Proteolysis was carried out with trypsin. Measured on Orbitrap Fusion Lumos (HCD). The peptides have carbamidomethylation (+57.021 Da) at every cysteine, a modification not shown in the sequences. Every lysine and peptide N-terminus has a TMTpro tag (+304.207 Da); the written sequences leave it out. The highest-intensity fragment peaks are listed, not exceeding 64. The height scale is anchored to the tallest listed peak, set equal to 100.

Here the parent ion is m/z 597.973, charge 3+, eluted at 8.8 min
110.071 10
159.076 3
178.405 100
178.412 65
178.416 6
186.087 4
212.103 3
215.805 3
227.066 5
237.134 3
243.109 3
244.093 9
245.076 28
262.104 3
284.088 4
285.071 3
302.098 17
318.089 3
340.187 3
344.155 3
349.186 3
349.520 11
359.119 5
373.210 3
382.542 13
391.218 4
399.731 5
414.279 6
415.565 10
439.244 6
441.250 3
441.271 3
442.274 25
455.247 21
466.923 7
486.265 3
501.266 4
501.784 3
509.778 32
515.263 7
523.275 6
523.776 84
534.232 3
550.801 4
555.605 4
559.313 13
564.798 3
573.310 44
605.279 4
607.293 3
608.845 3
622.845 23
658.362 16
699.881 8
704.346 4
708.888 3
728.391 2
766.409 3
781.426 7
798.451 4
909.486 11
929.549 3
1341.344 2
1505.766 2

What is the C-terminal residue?
D, that is, aspartate.

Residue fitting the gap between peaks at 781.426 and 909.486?
The gap is 128.060, which matches glutamine (Q), residue mass 128.059.

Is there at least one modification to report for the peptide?
Negative.

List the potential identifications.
{"HPNQQHVVATGGQD": "99%"}

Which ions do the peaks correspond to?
{"b6^2": 523.776, "b7^2": 573.310, "y2-NH3": 245.076, "b1": 442.274, "b8^2": 622.845, "b5^2": 455.247, "y3-NH3": 302.098, "b9^2": 658.362, "b5": 909.486, "imm(H)": 110.071, "y2-H2O": 244.093, "b10-H2O^2": 699.881, "b6-NH3^2": 515.263, "b4": 781.426, "a1": 414.279, "y4-NH3": 359.119, "b4^2": 391.218, "internal GQ": 186.087, "internal PNQQH": 605.279, "internal PNQQHV": 704.346, "internal PN": 212.103, "y2": 262.104, "b10^2": 708.888, "internal NQ": 243.109, "internal TG": 159.076, "internal HV": 237.134, "internal TGGQ": 344.155, "b7-NH3^2": 564.798, "b11-H2O^2": 728.391}

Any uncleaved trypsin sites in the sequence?
None present.

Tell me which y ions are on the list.
y2.

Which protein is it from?
Nucleoporin Nup43 (NUP43, Q8NFH3), residues 226 to 239.